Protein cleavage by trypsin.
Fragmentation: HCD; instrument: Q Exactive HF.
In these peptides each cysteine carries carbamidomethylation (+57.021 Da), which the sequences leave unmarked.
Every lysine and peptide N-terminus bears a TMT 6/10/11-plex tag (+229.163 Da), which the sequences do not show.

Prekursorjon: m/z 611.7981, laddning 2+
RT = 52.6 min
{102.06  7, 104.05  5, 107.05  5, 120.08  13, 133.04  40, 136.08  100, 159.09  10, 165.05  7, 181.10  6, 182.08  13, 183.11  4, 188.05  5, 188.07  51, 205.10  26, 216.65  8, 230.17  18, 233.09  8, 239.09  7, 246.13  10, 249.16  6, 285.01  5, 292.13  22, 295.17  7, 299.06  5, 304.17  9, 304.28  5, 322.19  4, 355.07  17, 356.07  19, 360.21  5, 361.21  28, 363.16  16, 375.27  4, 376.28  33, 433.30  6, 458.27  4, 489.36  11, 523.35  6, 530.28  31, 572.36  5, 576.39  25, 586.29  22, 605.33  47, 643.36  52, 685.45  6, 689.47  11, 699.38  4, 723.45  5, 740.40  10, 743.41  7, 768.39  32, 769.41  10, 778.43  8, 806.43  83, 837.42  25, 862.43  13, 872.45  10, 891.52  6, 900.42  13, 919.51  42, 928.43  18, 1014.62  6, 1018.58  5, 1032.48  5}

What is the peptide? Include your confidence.
MPFYCLY
Match confidence: 0.98

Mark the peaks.
m/z 104.05: Imm-M
m/z 120.08: Imm-F
m/z 133.04: Imm-C(cam)
m/z 136.08: Imm-Y
m/z 182.08: y1+
m/z 230.17: cleaved tag
m/z 295.17: y2+
m/z 361.21: b1+
m/z 458.27: b2+
m/z 605.33: b3+
m/z 740.40: a4+
m/z 768.39: b4+
m/z 928.43: b5+

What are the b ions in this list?
b1, b2, b3, b4 and b5.

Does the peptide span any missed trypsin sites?
None present.